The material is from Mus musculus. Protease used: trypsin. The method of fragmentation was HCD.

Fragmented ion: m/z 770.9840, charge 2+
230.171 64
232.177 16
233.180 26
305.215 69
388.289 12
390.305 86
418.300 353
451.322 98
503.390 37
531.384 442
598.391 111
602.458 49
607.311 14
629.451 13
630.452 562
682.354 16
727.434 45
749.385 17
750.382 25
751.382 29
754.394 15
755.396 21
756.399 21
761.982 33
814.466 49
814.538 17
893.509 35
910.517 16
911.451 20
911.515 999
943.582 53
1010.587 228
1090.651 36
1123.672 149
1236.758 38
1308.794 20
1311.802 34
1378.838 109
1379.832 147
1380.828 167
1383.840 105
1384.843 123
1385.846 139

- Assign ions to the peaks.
  - tag ion, 305.215
- a1, 390.305
- b1, 418.300
- y1, 451.322
- a2, 503.390
- b2, 531.384
- y2, 598.391
- a3, 602.458
- b3, 630.452
- y3, 727.434
- precursor-H2O++, 761.982
- y4, 814.466
- b5, 814.538
- y5-H2O, 893.509
- y5, 911.515
- b6, 943.582
- y6, 1010.587
- b7, 1090.651
- y7, 1123.672

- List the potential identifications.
  (+304.21)-LIVPSEFK(+304.21) [very strong, 99%]

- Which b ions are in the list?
  b1, b2, b3, b5, b6 and b7.

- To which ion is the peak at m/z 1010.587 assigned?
  You are looking at y6 at m/z 1010.587, which corresponds to the last 6 residues (VPSEFK), charge 1+.

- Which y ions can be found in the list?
  y1, y2, y3, y4, y5, y6 and y7.

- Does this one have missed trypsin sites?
  None were missed.